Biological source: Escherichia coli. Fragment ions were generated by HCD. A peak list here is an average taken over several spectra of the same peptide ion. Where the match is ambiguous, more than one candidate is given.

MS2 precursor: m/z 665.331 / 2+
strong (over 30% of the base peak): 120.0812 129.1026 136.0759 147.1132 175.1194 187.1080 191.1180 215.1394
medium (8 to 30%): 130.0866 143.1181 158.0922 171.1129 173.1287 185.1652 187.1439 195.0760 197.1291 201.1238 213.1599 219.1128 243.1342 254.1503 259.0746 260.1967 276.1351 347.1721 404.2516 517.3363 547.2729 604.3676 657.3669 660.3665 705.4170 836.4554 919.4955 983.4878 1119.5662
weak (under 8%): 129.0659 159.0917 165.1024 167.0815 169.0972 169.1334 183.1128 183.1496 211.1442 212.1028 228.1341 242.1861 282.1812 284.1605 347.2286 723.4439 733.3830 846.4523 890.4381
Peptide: AFQM[Oxidation]MTSLGSLK
Certainty: 0.95
Alternative assignments: none in contention
Elemental formula: C57H96N14O18S2 | Calculated mass: 1328.6468 Da | Intensity explained: 44% | Cleavages seen: 10 of 11 | Protein: Octaprenyl diphosphate synthase (ispB, P0AD57) | Location: 119-130 | Species: Escherichia coli | Residues whose order the peaks leave open: A1-F2
Fragment assignments:
m/z 120.0812: imm. F
m/z 129.1026: y1-H2O
m/z 130.0866: y1-NH3
m/z 147.1132: y1
m/z 191.1180: a2
m/z 219.1128: b2
m/z 242.1861: y2-H2O
m/z 260.1967: y2
m/z 347.1721: b3
m/z 347.2286: y3
m/z 404.2516: y4
m/z 517.3363: y5
m/z 547.2729: y10-H2O 2+
m/z 604.3676: y6
m/z 705.4170: y7
m/z 836.4554: y8
m/z 919.4955: y9-CH4SO
m/z 983.4878: y9
m/z 1119.5662: b11-CH4SO